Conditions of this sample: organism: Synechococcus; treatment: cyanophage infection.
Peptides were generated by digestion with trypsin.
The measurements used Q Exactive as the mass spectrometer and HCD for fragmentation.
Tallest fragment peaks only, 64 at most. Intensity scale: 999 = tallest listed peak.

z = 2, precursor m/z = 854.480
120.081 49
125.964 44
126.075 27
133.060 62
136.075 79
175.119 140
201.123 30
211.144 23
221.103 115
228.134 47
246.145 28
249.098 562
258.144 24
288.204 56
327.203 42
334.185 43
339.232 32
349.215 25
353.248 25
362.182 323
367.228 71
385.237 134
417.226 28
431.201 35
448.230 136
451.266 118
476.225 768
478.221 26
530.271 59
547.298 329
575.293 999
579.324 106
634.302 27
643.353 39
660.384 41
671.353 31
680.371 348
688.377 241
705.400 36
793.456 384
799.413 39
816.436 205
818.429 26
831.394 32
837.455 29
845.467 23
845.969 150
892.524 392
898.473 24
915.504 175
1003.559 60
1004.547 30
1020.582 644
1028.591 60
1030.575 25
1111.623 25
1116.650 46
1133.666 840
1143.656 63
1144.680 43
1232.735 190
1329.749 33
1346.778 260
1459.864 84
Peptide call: [Gln->pyro-Glu]-QHLNVLQVITQYLR
P(correct): 0.99
Also possible: none
Mods: cyclisation to pyroglutamate on the N-terminus
Elemental formula: C78H126N22O21
Calculated mass: 1706.9468 Da
Backbone bonds with an ion: 12 of 13
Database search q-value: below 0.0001
Residues the ladder does not order: Q1-H2
Ion assignments:
b5: 575.293
y9: 1133.666
b4: 476.225
y8: 1020.582
b2: 249.098
y7: 892.524
y6: 793.456
y5: 680.371
a5: 547.298
b3: 362.182
y11: 1346.778
b6: 688.377
b7: 816.436
y10: 1232.735
b8: 915.504
p-NH3 2+: 845.969
y1: 175.119
a4: 448.230
y3: 451.266
a2: 221.103
y4: 579.324
y12: 1459.864
imm Y: 136.075
b9: 1028.591
y8-NH3: 1003.559
y2: 288.204
LN internal: 228.134
y9-NH3: 1116.650
a3: 334.185
LNV internal: 327.203
a6: 660.384
b7-NH3: 799.413
y11-NH3: 1329.749
b6-NH3: 671.353
b10-H2O: 1111.623
b8-NH3: 898.473
p-H2O 2+: 845.467